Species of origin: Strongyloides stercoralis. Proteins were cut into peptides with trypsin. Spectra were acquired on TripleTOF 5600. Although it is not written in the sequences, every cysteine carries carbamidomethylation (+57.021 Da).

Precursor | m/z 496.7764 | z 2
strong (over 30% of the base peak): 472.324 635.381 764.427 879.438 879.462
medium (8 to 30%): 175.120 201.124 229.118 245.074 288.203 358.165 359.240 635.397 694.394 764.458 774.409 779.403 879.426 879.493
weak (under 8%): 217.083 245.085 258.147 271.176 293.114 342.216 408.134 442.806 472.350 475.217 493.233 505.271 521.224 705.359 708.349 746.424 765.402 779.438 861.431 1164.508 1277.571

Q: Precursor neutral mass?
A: 991.538 Da; that is (m/z − 1.00728) times 2.

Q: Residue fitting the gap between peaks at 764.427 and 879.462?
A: The residue matching the gap of 115.035 is aspartate (D), residue mass 115.027.

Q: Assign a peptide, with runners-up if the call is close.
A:
* IDEYLAIR, 0.99

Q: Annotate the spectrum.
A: {"y7": 879.462, "y6": 764.427, "y5": 635.381, "y4": 472.324, "b2": 229.118, "y3": 359.240, "b3": 358.165, "y2": 288.203, "a2": 201.124, "y1": 175.120, "b4": 521.224, "y6-H2O": 746.424, "y7-H2O": 861.431, "y2-NH3": 271.176, "int EY": 293.114, "b6": 705.359, "y3-NH3": 342.216}